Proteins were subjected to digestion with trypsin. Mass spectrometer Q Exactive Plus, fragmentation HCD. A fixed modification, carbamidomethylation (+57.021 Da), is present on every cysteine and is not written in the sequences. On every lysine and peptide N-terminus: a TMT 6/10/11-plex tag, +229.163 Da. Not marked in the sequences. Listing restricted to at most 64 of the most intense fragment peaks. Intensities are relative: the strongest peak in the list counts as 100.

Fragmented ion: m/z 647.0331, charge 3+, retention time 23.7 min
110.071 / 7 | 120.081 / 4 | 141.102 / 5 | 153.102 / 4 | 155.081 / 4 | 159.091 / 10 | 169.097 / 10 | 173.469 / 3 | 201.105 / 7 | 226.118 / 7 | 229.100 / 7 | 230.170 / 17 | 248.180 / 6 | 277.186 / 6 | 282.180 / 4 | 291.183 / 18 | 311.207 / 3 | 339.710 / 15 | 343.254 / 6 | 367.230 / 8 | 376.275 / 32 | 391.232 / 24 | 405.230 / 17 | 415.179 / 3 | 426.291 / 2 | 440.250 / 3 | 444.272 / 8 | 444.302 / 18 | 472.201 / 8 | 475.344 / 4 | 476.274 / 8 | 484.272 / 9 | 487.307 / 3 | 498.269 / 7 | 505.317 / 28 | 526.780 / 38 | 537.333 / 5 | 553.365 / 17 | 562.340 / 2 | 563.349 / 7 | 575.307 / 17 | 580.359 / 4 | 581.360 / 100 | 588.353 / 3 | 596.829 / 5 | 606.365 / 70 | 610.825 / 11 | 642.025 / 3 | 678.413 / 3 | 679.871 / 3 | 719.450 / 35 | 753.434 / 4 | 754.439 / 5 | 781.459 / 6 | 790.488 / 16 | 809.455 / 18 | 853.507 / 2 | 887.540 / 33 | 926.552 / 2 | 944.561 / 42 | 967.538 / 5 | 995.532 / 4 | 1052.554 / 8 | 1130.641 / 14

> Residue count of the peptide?
Length: 13 residues.

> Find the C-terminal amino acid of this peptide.
Lysine, K.

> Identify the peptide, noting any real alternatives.
1. LTHPMWGPALTEK - confident

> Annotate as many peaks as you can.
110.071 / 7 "imm H" | 120.081 / 4 "unassigned" | 141.102 / 5 "internal-PA-CO" | 153.102 / 4 "unassigned" | 155.081 / 4 "internal-GP" | 159.091 / 10 "imm W" | 169.097 / 10 "internal-PA" | 173.469 / 3 "unassigned" | 201.105 / 7 "internal-PM-CO" | 226.118 / 7 "internal-GPA" | 229.100 / 7 "internal-PM" | 230.170 / 17 "whole tag" | 248.180 / 6 "unassigned" | 277.186 / 6 "unassigned" | 282.180 / 4 "b3-H2O++" | 291.183 / 18 "b3++" | 311.207 / 3 "unassigned" | 339.710 / 15 "b4++" | 343.254 / 6 "b1" | 367.230 / 8 "unassigned" | 376.275 / 32 "y1" | 391.232 / 24 "unassigned" | 405.230 / 17 "b5++" | 415.179 / 3 "internal-PMW" | 426.291 / 2 "b2-H2O" | 440.250 / 3 "unassigned" | 444.272 / 8 "y6++" | 444.302 / 18 "b2" | 472.201 / 8 "internal-PMWG" | 475.344 / 4 "unassigned" | 476.274 / 8 "unassigned" | 484.272 / 9 "unassigned" | 487.307 / 3 "y2-H2O" | 498.269 / 7 "b6++" | 505.317 / 28 "y2" | 526.780 / 38 "b7++" | 537.333 / 5 "unassigned" | 553.365 / 17 "a3" | 562.340 / 2 "unassigned" | 563.349 / 7 "b3-H2O" | 575.307 / 17 "b8++" | 580.359 / 4 "unassigned" | 581.360 / 100 "b3" | 588.353 / 3 "y3-H2O" | 596.829 / 5 "unassigned" | 606.365 / 70 "y3" | 610.825 / 11 "b9++" | 642.025 / 3 "unassigned" | 678.413 / 3 "b4" | 679.871 / 3 "y10++" | 719.450 / 35 "y4" | 753.434 / 4 "unassigned" | 754.439 / 5 "unassigned" | 781.459 / 6 "a5" | 790.488 / 16 "y5" | 809.455 / 18 "b5" | 853.507 / 2 "unassigned" | 887.540 / 33 "y6" | 926.552 / 2 "y7-H2O" | 944.561 / 42 "y7" | 967.538 / 5 "a6" | 995.532 / 4 "b6" | 1052.554 / 8 "b7" | 1130.641 / 14 "y8"

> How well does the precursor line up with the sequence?
Calculated m/z 647.0340 implies an error of -1.4 ppm.